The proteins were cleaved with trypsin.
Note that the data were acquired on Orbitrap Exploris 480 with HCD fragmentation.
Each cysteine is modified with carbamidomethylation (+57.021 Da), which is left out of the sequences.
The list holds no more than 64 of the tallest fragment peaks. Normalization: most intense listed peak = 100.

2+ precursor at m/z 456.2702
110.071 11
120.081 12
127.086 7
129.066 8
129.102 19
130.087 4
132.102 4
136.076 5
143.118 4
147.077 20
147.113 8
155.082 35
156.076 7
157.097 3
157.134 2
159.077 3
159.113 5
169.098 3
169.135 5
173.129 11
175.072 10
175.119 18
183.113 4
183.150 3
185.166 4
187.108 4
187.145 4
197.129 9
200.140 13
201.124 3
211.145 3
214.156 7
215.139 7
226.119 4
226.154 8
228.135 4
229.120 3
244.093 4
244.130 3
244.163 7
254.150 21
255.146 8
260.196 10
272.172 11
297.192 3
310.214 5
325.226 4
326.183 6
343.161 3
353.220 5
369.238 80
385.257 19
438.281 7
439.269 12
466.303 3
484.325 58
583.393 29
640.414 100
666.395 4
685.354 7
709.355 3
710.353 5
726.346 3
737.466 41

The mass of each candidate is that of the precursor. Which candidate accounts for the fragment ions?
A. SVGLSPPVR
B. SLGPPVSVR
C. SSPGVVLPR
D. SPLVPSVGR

Choice C (SSPGVVLPR). Matched b and y ions per candidate: 3 for A, 2 for B, 9 for C and 1 for D.

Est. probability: 0.99
Peak assignments:
- 127.086: PG-CO internal
- 129.102: GV-CO internal
- 147.077: a2
- 155.082: PG internal
- 157.097: GV internal
- 175.072: b2
- 175.119: y1
- 183.150: LP-CO internal
- 211.145: LP internal
- 244.130: a3
- 254.150: PGV internal
- 255.146: y2-NH3
- 272.172: y2
- 310.214: VLP internal
- 353.220: PGVV internal
- 369.238: y7(2+)
- 385.257: y3
- 466.303: PGVVL internal
- 484.325: y4
- 583.393: y5
- 640.414: y6
- 737.466: y7